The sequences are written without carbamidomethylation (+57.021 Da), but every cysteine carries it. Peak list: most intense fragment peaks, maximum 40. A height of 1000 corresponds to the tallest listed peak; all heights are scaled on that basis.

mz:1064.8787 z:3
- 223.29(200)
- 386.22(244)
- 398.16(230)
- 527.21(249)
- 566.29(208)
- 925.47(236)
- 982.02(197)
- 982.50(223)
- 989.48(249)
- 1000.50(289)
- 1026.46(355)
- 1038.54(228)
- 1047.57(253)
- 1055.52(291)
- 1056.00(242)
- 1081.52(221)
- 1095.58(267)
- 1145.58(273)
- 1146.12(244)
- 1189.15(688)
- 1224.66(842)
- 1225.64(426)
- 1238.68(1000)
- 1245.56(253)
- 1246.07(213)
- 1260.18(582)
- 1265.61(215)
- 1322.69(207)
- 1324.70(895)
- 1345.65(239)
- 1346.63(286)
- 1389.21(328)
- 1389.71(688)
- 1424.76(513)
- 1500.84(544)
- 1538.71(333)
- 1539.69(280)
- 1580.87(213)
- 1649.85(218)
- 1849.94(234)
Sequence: EGTQEEAASTLLLAEAQQGKEYELVLTDR, 0.90
PTMs: none | Formula: C136H222N36O52 | Monoisotopic mass: 3191.5834 Da | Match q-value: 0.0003 | Source protein: GH3 domain-containing protein (GHDC, Q8N2G8) | Position in protein: 328-356 | Organism: Homo sapiens | Observed mass: 3191.614 Da
Identified fragments:
m/z 398.16: b4-H2O
m/z 527.21: b5-H2O
m/z 925.47: y16^2
m/z 982.02: y17^2
m/z 1038.54: y18^2
m/z 1189.15: y21^2
m/z 1224.66: y22^2
m/z 1260.18: y23^2
m/z 1322.69: y11
m/z 1324.70: y24^2
m/z 1389.21: y25^2
m/z 1389.71: y25^2 isotope
m/z 1649.85: y14
m/z 1849.94: y16

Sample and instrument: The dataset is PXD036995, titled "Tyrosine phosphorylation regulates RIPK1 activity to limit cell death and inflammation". Species of origin: Homo sapiens. Recorded for this sample: strain: HEK293T; material: cells; genotype: overexpression of Flag-tagged human RIPK1; treatment: anti-Flag pull-down of Flag-RIPK1; extract: anti-Flag immunoprecipitate, in-gel tryptic digest. Digestion was done with trypsin. The instrument in this experiment was Orbitrap Fusion; ions were fragmented by HCD.